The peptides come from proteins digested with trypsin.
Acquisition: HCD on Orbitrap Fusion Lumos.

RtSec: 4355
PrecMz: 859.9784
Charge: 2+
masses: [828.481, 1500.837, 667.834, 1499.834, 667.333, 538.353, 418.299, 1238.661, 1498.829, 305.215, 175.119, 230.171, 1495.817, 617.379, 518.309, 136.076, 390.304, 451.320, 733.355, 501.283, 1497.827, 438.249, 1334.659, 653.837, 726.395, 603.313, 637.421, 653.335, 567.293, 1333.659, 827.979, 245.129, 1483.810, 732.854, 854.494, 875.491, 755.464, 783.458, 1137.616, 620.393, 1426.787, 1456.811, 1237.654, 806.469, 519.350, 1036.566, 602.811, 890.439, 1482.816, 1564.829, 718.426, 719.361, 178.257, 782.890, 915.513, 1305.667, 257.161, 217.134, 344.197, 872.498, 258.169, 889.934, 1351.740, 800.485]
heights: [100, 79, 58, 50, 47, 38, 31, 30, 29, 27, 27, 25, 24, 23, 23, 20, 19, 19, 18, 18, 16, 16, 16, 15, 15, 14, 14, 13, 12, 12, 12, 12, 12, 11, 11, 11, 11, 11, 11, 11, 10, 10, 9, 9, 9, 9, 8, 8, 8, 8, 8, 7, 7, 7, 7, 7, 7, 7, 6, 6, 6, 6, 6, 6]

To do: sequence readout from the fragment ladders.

The 2+ precursor at m/z 859.9784 corresponds to a neutral mass of 1717.942 Da.

The y series is read from the C-terminus and starts from water plus a proton (19.018):
y1 175.119: +156.101 = R
y 518.309: +343.190 = a gap of unknown composition
y 617.379: +99.070 = V
y 718.426: +101.047 = T
Last y ion to MH+: 1000.52 = a gap of unknown composition

With a proton (1.007) as the starting point, the b ladder from the N-terminus reads:
b1 418.299: +417.292 = L/I with the terminal +304.21
b2 519.350: +101.051 = T
b3 620.393: +101.043 = T
b4 783.458: +163.065 = Y
b5 854.494: +71.036 = A

Between the cleavages of b 854.494 and y 718.426, by the precursor mass: 147.04 = M(+15.99)

Putting the steps together: (+304.21)-LTTYAM(+15.99)TV(343.190 Da)R. This is not a full sequence. Each L may be isoleucine.

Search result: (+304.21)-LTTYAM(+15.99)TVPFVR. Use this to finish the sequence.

PFV weighs 343.190, for the gap of 343.190.
Its calculated mass is 1717.940 Da, and the precursor gives 1717.942.

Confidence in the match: near certain, 99%
Fragment assignments: 136.076: Y immonium, 175.119: y1, 257.161: y2-17, 305.215: cleaved tag, 390.304: a1, 418.299: b1, 501.283: y4-17, 518.309: y4, 519.350: b2, 617.379: y5, 620.393: b3, 718.426: y6, 755.464: a4, 783.458: b4, 827.979: prec-64(2+), 854.494: b5, 872.498: y8-64, 1237.654: y11-64